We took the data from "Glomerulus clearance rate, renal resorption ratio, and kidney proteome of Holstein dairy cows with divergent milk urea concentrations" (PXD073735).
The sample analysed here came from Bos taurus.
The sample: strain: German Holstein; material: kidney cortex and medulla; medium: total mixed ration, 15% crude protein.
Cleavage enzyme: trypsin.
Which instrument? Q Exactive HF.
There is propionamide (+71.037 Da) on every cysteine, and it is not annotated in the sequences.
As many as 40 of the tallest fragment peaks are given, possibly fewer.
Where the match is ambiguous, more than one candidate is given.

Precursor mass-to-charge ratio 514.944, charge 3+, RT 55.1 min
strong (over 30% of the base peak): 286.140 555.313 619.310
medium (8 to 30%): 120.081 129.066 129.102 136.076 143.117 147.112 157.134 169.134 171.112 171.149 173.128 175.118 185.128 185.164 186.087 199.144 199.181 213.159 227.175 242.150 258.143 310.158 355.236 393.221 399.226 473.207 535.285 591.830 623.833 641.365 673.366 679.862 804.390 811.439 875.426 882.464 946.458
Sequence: GDILVVAAGQPEM[Oxidation]VK
Probability: 0.99
Elemental formula: C67H115N17O22S
Theoretical neutral mass: 1541.8123 Da
Backbone bonds with an ion: 8 of 14
Ions assigned:
129.102  y1-H2O
147.112  y1
242.150  int. VAA
258.143  a3
286.140  b3
310.158  y5²⁺
393.221  y3
399.226  b4
473.207  int. PEM[Oxidation]V
555.313  y5-CH4SO
619.310  y5
804.390  y7
875.426  y8
882.464  y9-CH4SO
946.458  y9